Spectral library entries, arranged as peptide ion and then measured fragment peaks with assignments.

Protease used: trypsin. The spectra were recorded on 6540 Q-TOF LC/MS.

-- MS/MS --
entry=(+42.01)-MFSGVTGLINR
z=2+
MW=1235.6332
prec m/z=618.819
60.112 -> 81;
84.079 -> 200;
98.056 -> 205;
104.050 -> 231 (imm M);
120.080 -> 1000 (imm F);
120.440 -> 108;
145.094 -> 204;
157.133 -> 252;
173.125 -> 209;
185.500 -> 79;
207.111 -> 330;
217.096 -> 232;
228.243 -> 90;
248.143 -> 310;
255.422 -> 74;
258.541 -> 76;
271.146 -> 158 (y2-H2O);
274.116 -> 127;
289.157 -> 102 (y2);
290.146 -> 210;
328.187 -> 232 (y6-H2O++);
357.076 -> 92;
369.213 -> 88;
390.142 -> 170 (b3-H2O);
391.150 -> 205;
392.146 -> 93;
402.714 -> 122;
424.807 -> 80;
430.204 -> 136;
447.163 -> 547 (b4-H2O);
500.263 -> 106;
509.182 -> 86;
523.285 -> 118 (y10-H2O++);
541.319 -> 78;
543.334 -> 174;
555.311 -> 92 (y5-NH3);
564.948 -> 114;
572.348 -> 416 (y5);
573.319 -> 291;
575.159 -> 366;
627.406 -> 105;
665.292 -> 117 (b6);
673.397 -> 462 (y6);
675.387 -> 97;
771.391 -> 181;
773.090 -> 88;
773.468 -> 100;
784.489 -> 101;
810.402 -> 238;
818.514 -> 187;
829.479 -> 257 (y8);
830.124 -> 95;
830.479 -> 286;
830.705 -> 72;
837.403 -> 125;
886.450 -> 178;
916.506 -> 162 (y9);
916.543 -> 131;
919.244 -> 132;
933.413 -> 142;
999.380 -> 119;
1042.585 -> 161;
1063.575 -> 181 (y10);
1199.704 -> 133
Estimated confidence: secure

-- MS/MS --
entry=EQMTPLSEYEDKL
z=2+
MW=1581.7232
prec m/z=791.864
56.049 -> 166;
58.064 -> 116;
70.064 -> 124 (imm P);
84.080 -> 79 (imm K-NH3);
86.096 -> 110 (imm L/I);
102.053 -> 200 (a1);
104.052 -> 275 (imm M);
126.051 -> 88;
129.101 -> 198;
147.075 -> 296;
183.148 -> 234;
205.097 -> 121 (internal MT-CO);
217.079 -> 71 (internal SE);
226.117 -> 94;
230.122 -> 65;
233.092 -> 197 (internal MT);
240.096 -> 1000 (b2-H2O);
241.084 -> 178 (b2-NH3);
244.126 -> 184 (internal DK);
251.107 -> 83;
258.106 -> 516 (b2);
260.192 -> 116 (y2);
278.113 -> 85;
293.110 -> 69 (internal EY);
295.139 -> 123;
296.146 -> 84;
320.161 -> 63;
345.103 -> 63;
354.101 -> 70;
357.209 -> 81 (y3-H2O);
361.198 -> 73;
371.135 -> 553 (b3-H2O);
375.220 -> 251 (y3);
389.141 -> 132 (b3);
408.131 -> 96 (internal YED);
427.218 -> 149 (internal PLSE);
445.173 -> 106;
454.170 -> 113;
455.171 -> 136;
457.204 -> 80;
472.182 -> 467 (b4-H2O);
486.247 -> 126 (y4-H2O);
504.264 -> 82 (y4);
547.274 -> 307 (y9++);
618.330 -> 90;
648.303 -> 90;
654.312 -> 76 (y11-H2O++);
667.318 -> 72 (y5);
675.120 -> 97;
691.322 -> 70;
719.322 -> 86 (internal PLSEYE);
726.799 -> 69;
774.356 -> 72;
834.346 -> 211;
862.364 -> 63;
883.398 -> 205 (y7);
962.440 -> 147;
996.481 -> 88 (y8);
1063.478 -> 77;
1093.532 -> 913 (y9);
1095.125 -> 89;
1194.570 -> 227 (y10);
1325.617 -> 94 (y11);
1326.628 -> 133 (y11 M+1)
Estimated confidence: secure